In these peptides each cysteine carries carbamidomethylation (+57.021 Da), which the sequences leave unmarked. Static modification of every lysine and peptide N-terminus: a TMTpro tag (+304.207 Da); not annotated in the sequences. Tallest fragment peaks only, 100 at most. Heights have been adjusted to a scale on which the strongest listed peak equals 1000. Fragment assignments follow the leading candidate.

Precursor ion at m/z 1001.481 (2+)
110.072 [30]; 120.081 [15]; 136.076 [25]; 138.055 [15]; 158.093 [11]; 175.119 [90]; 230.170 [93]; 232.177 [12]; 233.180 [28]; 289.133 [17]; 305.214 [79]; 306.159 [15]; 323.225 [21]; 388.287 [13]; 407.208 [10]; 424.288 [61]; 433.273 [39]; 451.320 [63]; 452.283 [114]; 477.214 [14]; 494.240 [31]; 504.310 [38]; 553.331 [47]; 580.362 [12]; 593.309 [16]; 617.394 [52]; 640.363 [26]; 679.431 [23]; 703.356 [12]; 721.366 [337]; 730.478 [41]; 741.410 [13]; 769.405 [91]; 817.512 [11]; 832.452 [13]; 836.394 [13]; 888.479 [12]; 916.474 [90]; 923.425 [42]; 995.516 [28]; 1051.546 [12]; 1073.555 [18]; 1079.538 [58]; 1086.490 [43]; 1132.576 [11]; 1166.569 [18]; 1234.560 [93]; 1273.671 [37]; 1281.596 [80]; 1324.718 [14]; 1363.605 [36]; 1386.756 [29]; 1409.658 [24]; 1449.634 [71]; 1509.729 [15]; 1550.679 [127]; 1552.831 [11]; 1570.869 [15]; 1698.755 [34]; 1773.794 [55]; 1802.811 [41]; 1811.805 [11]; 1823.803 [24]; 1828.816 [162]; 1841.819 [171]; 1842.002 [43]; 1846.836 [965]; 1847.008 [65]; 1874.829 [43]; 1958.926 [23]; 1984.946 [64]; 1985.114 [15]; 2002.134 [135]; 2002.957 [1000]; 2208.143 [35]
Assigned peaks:
- immonium F, 120.081
- immonium Y, 136.076
- y1-NH3, 158.093
- y1, 175.119
- y2-NH3, 289.133
- whole tag, 305.214
- y2, 306.159
- y3, 407.208
- a1, 424.288
- b1, 452.283
- y4-NH3, 477.214
- y4, 494.240
- b2, 553.331
- y5, 593.309
- b3, 640.363
- y6-H2O, 703.356
- y6, 721.366
- a4, 741.410
- b4, 769.405
- y7, 836.394
- a5, 888.479
- b5, 916.474
- y8, 923.425
- a6, 1051.546
- b6, 1079.538
- y9, 1086.490
- b7, 1166.569
- b8, 1281.596
- b9, 1409.658
- y12, 1449.634
- y13, 1550.679
Match: FTSEFYSDQVSTMR
Reliability: 99%
Also possible: -
PTMs: only the fixed ones
Monoisotopic mass: 2000.9474 Da
Intensity explained: 30%
Bonds covered: 13 of 13
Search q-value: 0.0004
Source protein: Complement component C9 (C9, A0A9F2R919)
Position in protein: 188-201
Neutral mass: 2000.947 Da
Order taken from the database: none

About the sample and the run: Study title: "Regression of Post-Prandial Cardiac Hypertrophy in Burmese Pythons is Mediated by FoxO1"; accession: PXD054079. Source species: Python bivittatus. Experimental condition: material: heart ventricle tissue; mixed: pooled feeding timepoints (TMT multiplex). Proteins were proteolysed with trypsin. The instrument was Q Exactive HF-X. Fragments with a clear isotope pattern were recalculated as singly charged ions.